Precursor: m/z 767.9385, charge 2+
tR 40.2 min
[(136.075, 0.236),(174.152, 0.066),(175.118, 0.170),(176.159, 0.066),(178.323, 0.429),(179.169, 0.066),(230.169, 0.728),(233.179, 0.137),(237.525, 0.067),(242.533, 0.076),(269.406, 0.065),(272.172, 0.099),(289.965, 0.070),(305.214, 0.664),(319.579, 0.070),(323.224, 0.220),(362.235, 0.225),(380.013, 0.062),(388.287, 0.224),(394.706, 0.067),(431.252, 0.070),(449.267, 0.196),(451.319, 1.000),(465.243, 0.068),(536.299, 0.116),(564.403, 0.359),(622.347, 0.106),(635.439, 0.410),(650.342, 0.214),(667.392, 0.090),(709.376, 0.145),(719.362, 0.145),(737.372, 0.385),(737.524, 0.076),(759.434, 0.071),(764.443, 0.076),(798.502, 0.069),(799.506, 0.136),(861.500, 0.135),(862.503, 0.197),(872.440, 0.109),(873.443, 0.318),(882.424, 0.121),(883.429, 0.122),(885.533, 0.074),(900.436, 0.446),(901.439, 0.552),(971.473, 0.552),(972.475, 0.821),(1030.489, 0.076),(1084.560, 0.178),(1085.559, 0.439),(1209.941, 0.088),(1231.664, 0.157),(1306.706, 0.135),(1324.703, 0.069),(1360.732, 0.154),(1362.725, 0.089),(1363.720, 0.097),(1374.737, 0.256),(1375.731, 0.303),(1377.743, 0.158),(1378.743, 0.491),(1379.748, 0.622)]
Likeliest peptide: [+304.2071]-GSSNSYAIK[+304.2071], probability 99%
PTMs: a TMTpro tag on the N-terminus and a TMTpro tag on K9 | Calculated mass: 1533.8648 Da | Mass error: -1.5 ppm | From protein: Small ribosomal subunit protein uS7 (RPS5, P46782) | Protein's organism: Homo sapiens | Measured neutral mass: 1533.862 Da | Stretches of unproven order: none
Assignments: y1 (451.319); intact tag (305.214); b7 (971.473); b6 (900.436); y3 (635.439); b5 (737.372); y2 (564.403); immonium Y (136.075); b1 (362.235); b4 (650.342); b2 (449.267); b8 (1084.560); a5 (709.376); b5-H2O (719.362); b6-H2O iso1 (883.429); b6-H2O (882.424); b3 (536.299); a6 (872.440); a4 (622.347); y5 (885.533); b2-H2O (431.252); y4 (798.502)

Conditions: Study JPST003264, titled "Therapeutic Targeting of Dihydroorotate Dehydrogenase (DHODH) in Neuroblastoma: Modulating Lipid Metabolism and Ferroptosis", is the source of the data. Source organism: Homo sapiens. Conditions of this sample: strain: SK-N-BE(2)C; material: cells; medium: DMEM with 10% fetal bovine serum; mixed conditions: Regorafenib vs DMSO vehicle, DHODH shRNA knockdown vs LacZ control; fraction: fraction 7. The digestion used trypsin. Instrument used: Orbitrap Fusion Lumos. Fragmentation used: HCD.